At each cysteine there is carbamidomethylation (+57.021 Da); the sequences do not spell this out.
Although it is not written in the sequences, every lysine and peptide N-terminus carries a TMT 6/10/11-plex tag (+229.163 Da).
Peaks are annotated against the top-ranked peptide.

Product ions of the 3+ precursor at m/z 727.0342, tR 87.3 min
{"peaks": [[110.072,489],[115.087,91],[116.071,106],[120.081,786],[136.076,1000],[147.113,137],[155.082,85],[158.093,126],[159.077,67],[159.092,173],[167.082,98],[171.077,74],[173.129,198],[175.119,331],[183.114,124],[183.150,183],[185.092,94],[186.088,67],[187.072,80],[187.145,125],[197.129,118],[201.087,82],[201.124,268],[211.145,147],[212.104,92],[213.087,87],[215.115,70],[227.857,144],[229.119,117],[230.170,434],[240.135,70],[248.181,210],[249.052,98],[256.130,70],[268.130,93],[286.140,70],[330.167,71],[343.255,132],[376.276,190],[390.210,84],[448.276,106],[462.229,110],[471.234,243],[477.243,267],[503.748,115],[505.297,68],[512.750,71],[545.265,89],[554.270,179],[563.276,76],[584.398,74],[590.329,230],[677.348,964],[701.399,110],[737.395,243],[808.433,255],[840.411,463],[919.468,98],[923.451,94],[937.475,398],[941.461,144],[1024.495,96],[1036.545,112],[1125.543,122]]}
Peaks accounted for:
175.119,y1 +R
390.210,y4 +ASG
477.243,y5 +S
590.329,y6 +I
737.395,y7 +F
808.433,y8 +A
937.475,y9 +E
1036.545,y10 +V
448.276,b2 +FA
505.297,b3 +G
677.348,b5 +GD
840.411,b6 +Y
941.461,b7 +T
158.093,y1-NH3
215.115,y2-NH3
919.468,y9-H2O
923.451,b7-H2O
1024.495,b8-H2O
1125.543,b9-H2O
159.077,internal-SA
173.129,internal-TV-CO
183.114,internal-TV-H2O
186.088,internal-AGG
201.087,internal-EA
201.124,internal-TV
229.119,internal-VE
330.167,internal-TVE
120.081,immonium F
136.076,immonium Y
230.170,cleaved tag
Candidate peptides:
- FAGGDYTTTVEAFISASGR, probability 99%
Chemical formula: C94[13C]4H148N23[15N]O32
Theoretical neutral mass: 2178.0796 Da
Precursor mass error: +0.5 ppm
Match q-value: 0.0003
Neutral mass: 2178.081 Da

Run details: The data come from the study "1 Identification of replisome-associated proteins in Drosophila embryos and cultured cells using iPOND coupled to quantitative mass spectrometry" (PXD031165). This sample is of Drosophila melanogaster origin. The sample: extract: iPOND streptavidin pull-down of EdU-labelled nascent chromatin; multiplexed conditions: EdU pulse and thymidine chase replicates. The proteins had been digested by trypsin. MS/MS fragmentation: HCD.